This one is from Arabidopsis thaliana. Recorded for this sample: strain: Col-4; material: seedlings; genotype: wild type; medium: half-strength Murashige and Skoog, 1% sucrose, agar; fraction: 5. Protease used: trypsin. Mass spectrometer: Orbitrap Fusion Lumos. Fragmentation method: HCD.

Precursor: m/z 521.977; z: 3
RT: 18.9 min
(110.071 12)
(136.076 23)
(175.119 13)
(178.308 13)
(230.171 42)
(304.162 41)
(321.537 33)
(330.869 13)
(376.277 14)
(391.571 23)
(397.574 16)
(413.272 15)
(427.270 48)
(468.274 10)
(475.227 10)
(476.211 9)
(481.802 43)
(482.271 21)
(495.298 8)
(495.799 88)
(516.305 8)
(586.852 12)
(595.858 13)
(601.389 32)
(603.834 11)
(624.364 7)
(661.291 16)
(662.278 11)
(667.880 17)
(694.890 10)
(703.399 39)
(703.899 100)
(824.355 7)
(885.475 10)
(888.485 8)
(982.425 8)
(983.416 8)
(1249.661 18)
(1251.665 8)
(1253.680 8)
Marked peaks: y1+ 376.277; y3+ 601.389; y6++ 624.364; b4++ 482.271; precursor-NH3+++ 516.305; whole tag 230.171
Interpretation: (+229.16)-SC(+57.02)K(+229.16)EPQK(+229.16)
Confidence: 90%
Other possibilities: none
Modified residues: a TMT 6/10/11-plex tag on the N-terminus, carbamidomethylation on C2, a TMT 6/10/11-plex tag on K3 and a TMT 6/10/11-plex tag on K7 | Elemental formula: C59[13C]12H121N14[15N]3O19S | Monoisotopic mass: 1562.9059 Da | Matched intensity: 15% | Bond coverage: 3 of 6 | Measured neutral mass: 1562.909 Da | Order not shown by the fragments: C2-E4, P5-Q6
Probable second peptide in the scan: (+229.16)-HK(+229.16)EHISAYGEGNER (4+, m/z 522.03): y1+ 175.119; y2+ 304.162; y4+ 475.227; y6+ 661.291; y7+ 824.355; y9+ 982.425